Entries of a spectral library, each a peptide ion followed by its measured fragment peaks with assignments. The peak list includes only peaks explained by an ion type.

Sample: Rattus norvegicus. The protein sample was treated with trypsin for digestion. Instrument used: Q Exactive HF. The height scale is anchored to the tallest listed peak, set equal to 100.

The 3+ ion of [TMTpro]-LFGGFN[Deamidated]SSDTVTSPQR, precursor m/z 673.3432
120.081 90 imm(F)
157.061 6 internal-SS-18
173.128 7 internal-TV-28
175.071 7 internal-SS
175.119 15 y1
177.102 7 internal-FG-28
201.123 4 internal-TV
203.066 7 internal-N[Deamidated]S
205.097 4 internal-FG
217.082 5 internal-DT
226.119 6 internal-PQ
263.103 10 internal-FN[Deamidated]
305.215 9 intact tag
320.125 5 internal-GFN[Deamidated]
377.146 7 internal-GGFN[Deamidated]
383.204 20 y3-17
390.304 10 a1
400.230 22 y3
418.299 45 b1
487.263 30 y4
565.367 31 b2
588.310 90 y5
622.389 33 b3
651.415 4 a4
679.410 100 b4
687.379 36 y6
788.426 40 y7
798.484 16 a5
826.478 33 b5
885.441 9 y8-18
903.453 29 y8
941.506 44 b6
972.474 6 y9-18
990.485 18 y9
1010.527 8 b7-18
1028.538 15 b7
1059.506 5 y10-18
1077.518 13 y10
1097.559 4 b8-18
1174.531 4 y11-18
1192.544 7 y11
1230.597 8 b9
1313.634 8 b10-18
1331.646 4 b10
Est. probability: 0.99

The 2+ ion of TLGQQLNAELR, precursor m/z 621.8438
158.092 5 y1-17
175.119 18 y1
186.087 13 internal-GQ
187.144 100 a2
197.128 2 b2-18
215.139 19 b2
254.150 3 b3-18
271.176 4 y2-17
272.161 4 b3
288.203 23 y2
297.119 6 internal-NAE-18
299.171 3 internal-LGQ
314.146 6 internal-GQQ
315.130 2 internal-NAE
382.209 4 b4-18
400.219 3 b4
417.246 8 y3
427.230 3 internal-LGQQ
428.213 2 internal-LNAE
488.283 12 y4
585.299 7 y5-17
602.326 38 y5
715.410 24 y6
825.455 2 y7-18
826.446 8 b8
843.468 21 y7
954.505 2 y8-17
971.528 3 y8
1011.523 18 y9-17
1141.632 2 y10
Est. probability: 0.99

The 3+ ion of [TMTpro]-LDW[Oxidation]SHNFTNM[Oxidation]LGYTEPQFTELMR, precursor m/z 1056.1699
110.071 33 imm(H)
120.081 10 imm(F)
136.076 9 imm(Y)
175.119 15 y1
226.119 9 internal-PQ
305.215 10 intact tag
373.189 5 internal-PQF
418.299 12 b1
419.243 9 y3
480.248 8 b5^2
533.326 79 b2
649.335 7 y5
735.400 14 b3
796.402 8 y6
804.422 7 b4-18
822.433 29 b4
931.497 12 a5
941.480 12 b5-18
959.493 11 b5
1004.495 6 y8-17
1021.514 100 y8
1045.539 8 a6
1073.535 45 b6
1150.556 23 y9
1192.608 12 a7
1202.588 6 b7-18
1220.603 21 b7
1251.603 43 y10
1303.640 17 b8-18
1321.650 8 b8
1435.694 29 b9
1453.676 5 y12-18
1518.731 16 b10-64
1565.715 15 b10-17
1582.729 20 b10
1584.773 26 y13
1688.833 6 b12-64
1695.811 4 b11
Est. probability: 0.90

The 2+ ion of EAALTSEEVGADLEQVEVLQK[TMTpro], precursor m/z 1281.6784
201.087 10 b2
254.114 8 b3-18
272.124 33 b3
305.214 12 intact tag
357.177 10 internal-EQV
357.213 10 a4
367.197 9 b4-18
385.208 10 b4
447.172 13 internal-TSEE
451.320 71 y1
468.244 26 b5-18
486.219 12 internal-DLEQ
486.255 9 b5
555.279 11 b6-18
562.350 14 y2-17
579.378 65 y2
684.318 12 b7-18
692.463 100 y3
702.331 9 b7
791.530 48 y4
813.361 13 b8-18
831.372 15 b8
902.561 9 y5-18
920.573 73 y5
930.447 7 b9
1019.642 42 y6
1130.677 12 y7-17
1147.700 31 y7
1276.744 30 y8
1389.828 20 y9
1504.854 26 y10
1575.891 14 y11
1614.896 10 y12-18
1632.912 58 y12
1731.980 15 y13
2562.346 34 p
Est. probability: 0.99

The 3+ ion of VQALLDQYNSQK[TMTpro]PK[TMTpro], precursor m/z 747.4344
157.133 7 internal-AL-28
185.128 8 internal-AL
200.103 7 internal-QA
211.108 16 b2-17
228.134 65 b2
244.093 6 internal-DQ
298.213 5 internal-ALL
299.171 70 b3
305.214 16 intact tag
313.187 10 internal-QAL
384.261 7 a4
412.256 12 b4
451.320 14 y1
548.373 100 y2
762.443 9 internal-NSQK[TMTpro]
980.675 25 y3
1091.708 7 y4-17
1108.733 9 y4
1195.766 26 y5
1292.783 5 y6-17
1309.809 36 y6
1472.873 39 y7
1583.907 21 y8-17
1600.930 25 y8
1698.933 9 y9-17
1715.956 47 y9
1812.018 8 y10-17
1829.041 33 y10
1942.125 11 y11
1996.141 6 y12-17
2013.164 18 y12
Est. probability: 0.99